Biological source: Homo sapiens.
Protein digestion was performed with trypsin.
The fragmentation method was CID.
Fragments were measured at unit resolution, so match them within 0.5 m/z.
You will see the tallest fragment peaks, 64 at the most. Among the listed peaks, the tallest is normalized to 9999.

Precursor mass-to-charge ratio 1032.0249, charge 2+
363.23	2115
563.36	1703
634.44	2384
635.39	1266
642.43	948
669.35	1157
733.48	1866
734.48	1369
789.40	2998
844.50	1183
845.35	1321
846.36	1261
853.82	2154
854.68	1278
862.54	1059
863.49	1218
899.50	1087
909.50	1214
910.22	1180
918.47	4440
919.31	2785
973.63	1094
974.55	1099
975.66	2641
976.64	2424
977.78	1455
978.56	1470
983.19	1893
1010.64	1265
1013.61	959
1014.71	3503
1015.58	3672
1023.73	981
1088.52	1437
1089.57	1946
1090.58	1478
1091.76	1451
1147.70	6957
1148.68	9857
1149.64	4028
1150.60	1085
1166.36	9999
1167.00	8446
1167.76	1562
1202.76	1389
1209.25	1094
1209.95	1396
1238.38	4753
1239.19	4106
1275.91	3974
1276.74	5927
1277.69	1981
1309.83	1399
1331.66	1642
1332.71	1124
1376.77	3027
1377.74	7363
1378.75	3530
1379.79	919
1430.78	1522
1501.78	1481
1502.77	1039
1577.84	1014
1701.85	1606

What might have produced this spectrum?
VEEESITKGDLEVATVSEK (0.99)

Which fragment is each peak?
| m/z | ion |
|---|---|
| 363.23 | y3 |
| 563.36 | y5 |
| 634.44 | y6 |
| 733.48 | y7 |
| 862.54 | y8 |
| 975.66 | y9 |
| 1147.70 | y11 |
| 1275.91 | y12 |
| 1376.77 | y13 |
| 853.82 | y16(2+) |
| 918.47 | y17(2+) |
| 973.63 | b9 |
| 1088.52 | b10 |
| 669.35 | b6-H2O |
| 899.50 | b8-NH3 |
| 844.50 | y8-H2O or y16-H2O(2+) |
| 635.39 | y6 iso1 |

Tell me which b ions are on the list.
b9 and b10.

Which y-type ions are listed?
y3, y5, y6, y7, y8, y9, y11, y12, y13, y16 and y17.